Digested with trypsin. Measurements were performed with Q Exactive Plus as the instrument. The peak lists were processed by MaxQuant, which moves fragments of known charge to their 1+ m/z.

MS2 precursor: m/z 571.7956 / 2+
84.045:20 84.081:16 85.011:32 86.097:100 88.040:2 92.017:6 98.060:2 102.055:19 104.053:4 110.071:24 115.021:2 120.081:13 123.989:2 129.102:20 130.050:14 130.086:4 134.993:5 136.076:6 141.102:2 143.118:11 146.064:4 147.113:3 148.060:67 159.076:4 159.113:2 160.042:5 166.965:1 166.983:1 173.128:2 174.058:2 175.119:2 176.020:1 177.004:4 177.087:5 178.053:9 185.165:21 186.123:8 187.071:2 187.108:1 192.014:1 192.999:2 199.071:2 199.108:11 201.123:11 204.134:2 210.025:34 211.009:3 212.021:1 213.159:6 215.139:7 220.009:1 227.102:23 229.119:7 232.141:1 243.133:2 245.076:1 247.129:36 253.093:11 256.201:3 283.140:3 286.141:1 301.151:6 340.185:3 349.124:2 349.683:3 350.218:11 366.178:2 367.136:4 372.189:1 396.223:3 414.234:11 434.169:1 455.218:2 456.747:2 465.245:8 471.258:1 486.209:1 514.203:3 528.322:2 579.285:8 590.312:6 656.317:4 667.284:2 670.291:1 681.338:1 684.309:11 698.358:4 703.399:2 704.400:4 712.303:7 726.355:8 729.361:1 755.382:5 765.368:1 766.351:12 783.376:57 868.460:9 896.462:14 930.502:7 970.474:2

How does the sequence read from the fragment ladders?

Since the precursor at m/z 571.7956 has charge 2+, its neutral mass is 1141.577 Da.

The b series goes from the N-terminus, and its starting value is a proton (1.007):
b2 213.159: +212.152 = possibly L/I + V
b3 350.218: +137.059 = H
b4 465.245: +115.027 = D
b5 579.285: +114.040 = N
b6 726.355: +147.070 = F
b7 783.376: +57.021 = G
b8 896.462: +113.086 = L/I
Spacing between the final b ion and MH+ minus water: 228.11 = possibly D + L/I, or E + V, or M + P

Together the steps give [212.152]HDNFGL[228.11], with each open stretch written as its mass. Leu and Ile weigh the same, so both are written L.

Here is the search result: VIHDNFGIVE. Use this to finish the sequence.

212.152: VI, 212.152 by calculation
228.11: VE, 228.111 by calculation
Whole peptide: calculated 1141.577 Da, measured 1141.577.

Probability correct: 99%
Peak identities: 84.045 (imm. E-H2O) | 86.097 (imm. L/I) | 88.040 (imm. D) | 102.055 (imm. E) | 110.071 (imm. H) | 120.081 (imm. F) | 130.050 (y1-H2O) | 148.060 (y1) | 185.165 (a2) | 213.159 (b2) | 229.119 (y2-H2O) | 247.129 (y2) | 253.093 (HD internal) | 350.218 (b3) | 366.178 (IHD internal) | 367.136 (HDN internal) | 434.169 (DNFG internal) | 465.245 (b4) | 514.203 (HDNF internal) | 579.285 (b5) | 698.358 (a6) | 726.355 (b6) | 755.382 (a7) | 765.368 (b7-H2O) | 766.351 (b7-NH3) | 783.376 (b7) | 868.460 (a8) | 896.462 (b8)